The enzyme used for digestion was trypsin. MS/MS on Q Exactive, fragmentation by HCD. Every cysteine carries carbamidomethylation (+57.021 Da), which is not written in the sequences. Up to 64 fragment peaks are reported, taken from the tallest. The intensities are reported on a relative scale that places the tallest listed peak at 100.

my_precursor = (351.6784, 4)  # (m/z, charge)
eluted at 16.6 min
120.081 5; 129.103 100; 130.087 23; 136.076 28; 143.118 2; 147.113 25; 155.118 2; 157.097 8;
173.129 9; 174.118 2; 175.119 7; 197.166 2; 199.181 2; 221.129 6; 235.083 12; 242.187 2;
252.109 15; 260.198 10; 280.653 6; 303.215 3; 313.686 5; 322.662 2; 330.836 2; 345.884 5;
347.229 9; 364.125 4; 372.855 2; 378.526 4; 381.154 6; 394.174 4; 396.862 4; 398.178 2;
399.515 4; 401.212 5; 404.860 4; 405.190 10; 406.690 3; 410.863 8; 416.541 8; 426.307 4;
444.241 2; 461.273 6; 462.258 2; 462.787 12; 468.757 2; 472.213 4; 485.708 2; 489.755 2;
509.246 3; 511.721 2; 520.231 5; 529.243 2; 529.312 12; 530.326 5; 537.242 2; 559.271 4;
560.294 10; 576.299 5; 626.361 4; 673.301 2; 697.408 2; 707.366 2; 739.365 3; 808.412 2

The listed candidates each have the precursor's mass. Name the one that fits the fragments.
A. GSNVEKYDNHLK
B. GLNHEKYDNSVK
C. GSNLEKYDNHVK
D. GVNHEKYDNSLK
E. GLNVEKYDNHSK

(D)

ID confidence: near certain
Interpreted peaks:
147.113,y1
260.198,y2
347.229,y3
174.118,y3++
461.273,y4
576.299,y5
739.365,y6
378.526,y9+++
416.541,y10+++
157.097,b2
537.242,b5
472.213,b8++
529.243,b9++
130.087,y1-NH3
242.187,y2-H2O
444.241,y4-NH3
559.271,y5-NH3
489.755,y8-H2O++
520.231,b9-H2O++
129.103,a2
509.246,a5
252.109,NH internal
381.154,NHE internal
136.076,imm Y